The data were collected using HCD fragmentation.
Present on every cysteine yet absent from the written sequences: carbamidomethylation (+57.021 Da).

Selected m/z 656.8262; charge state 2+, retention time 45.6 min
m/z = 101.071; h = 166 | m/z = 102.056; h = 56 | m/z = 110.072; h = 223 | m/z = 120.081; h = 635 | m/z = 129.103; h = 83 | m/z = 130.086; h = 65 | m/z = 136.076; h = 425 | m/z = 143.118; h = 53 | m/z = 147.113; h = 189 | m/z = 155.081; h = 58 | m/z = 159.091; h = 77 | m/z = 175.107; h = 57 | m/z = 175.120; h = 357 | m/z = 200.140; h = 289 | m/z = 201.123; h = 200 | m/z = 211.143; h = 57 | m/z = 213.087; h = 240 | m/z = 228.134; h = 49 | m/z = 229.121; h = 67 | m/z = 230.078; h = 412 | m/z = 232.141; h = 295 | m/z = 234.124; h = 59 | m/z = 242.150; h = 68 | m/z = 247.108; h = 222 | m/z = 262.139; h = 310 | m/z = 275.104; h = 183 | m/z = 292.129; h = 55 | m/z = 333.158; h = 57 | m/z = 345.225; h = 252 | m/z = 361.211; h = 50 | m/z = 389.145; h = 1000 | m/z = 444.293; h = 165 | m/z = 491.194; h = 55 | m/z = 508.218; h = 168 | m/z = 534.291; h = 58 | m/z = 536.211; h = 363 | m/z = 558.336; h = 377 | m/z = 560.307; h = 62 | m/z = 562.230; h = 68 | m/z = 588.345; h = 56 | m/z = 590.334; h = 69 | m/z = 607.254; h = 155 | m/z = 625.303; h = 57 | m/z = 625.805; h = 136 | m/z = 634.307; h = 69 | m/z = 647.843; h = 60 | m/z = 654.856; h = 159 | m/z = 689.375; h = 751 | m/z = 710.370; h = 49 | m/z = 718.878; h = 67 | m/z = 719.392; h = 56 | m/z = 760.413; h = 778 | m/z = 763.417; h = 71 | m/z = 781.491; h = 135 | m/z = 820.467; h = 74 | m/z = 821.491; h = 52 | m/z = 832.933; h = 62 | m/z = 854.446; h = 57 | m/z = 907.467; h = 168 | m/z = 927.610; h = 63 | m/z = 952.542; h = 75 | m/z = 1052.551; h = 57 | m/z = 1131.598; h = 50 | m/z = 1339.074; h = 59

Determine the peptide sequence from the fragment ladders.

Neutral mass 1311.638 Da (precursor m/z 656.8262, 2+).

y series, read from the C-terminus, beginning at water plus a proton (19.018):
y1 175.120: +156.102 = R
y2 232.141: +57.021 = G
y3 345.225: +113.084 = L/I
y4 444.293: +99.068 = V
y5 558.336: +114.043 = N
y6 689.375: +131.039 = M
y7 760.413: +71.038 = A
End of the y ladder to MH+: 552.23 = a gap, not read here

These steps get as far as <552.23>AMNVLGR, leaving the gaps open. Mass does not tell L from I, so L stands for either.

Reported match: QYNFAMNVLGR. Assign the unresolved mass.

Gap 552.23 -> QYNF (552.233)
The whole peptide comes to 1311.639 Da, against 1311.638 measured.

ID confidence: 0.99
Assigned peaks: a(1) (101.071), imm F (120.081), imm Y (136.076), y(1) (175.120), y(2) (232.141), b(2)-NH3 (275.104), b(2) (292.129), int. NFA (333.158), y(3) (345.225), b(3)-NH3 (389.145), y(4) (444.293), b(4)-NH3 (536.211), y(5) (558.336), b(5)-NH3 (607.254), y(6) (689.375), y(7) (760.413)